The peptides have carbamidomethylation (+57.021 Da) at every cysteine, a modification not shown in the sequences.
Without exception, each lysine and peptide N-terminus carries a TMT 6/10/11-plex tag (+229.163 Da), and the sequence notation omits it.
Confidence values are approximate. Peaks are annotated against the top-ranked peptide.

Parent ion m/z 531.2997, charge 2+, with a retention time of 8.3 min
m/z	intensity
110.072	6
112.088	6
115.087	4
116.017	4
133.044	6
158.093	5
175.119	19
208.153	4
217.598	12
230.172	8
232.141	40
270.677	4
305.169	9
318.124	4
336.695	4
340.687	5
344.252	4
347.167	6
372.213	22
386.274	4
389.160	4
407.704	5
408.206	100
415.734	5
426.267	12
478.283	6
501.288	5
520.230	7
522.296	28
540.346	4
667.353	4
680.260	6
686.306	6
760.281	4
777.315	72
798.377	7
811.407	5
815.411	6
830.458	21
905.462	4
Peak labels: y1 at 175.12, y2 at 232.14, y3 at 347.17, b1 at 386.27, b5 at 830.46, b5^2 at 415.73, y1-17 at 158.09, precursor-18^2 at 522.30, imm. R-17 at 112.09, tag ion at 230.17
ID: RDTIN[+0.9840]GR
Estimated probability: 99%
Not ruled out: none in contention
Modified residues: deamidation on N5 | Calculated monoisotopic mass: 1060.5828 Da | Precursor mass error: +1.9 ppm | Share of listed intensity explained: 29% | Backbone bonds with an ion: 4 of 6 | Observed mass: 1060.585 Da | Order not shown by the fragments: D2-I4

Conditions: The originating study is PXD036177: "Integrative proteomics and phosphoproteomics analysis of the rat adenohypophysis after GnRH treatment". Taxonomy: Rattus norvegicus. Protease for the digest: trypsin. Which instrument and fragmentation? Q Exactive HF and HCD.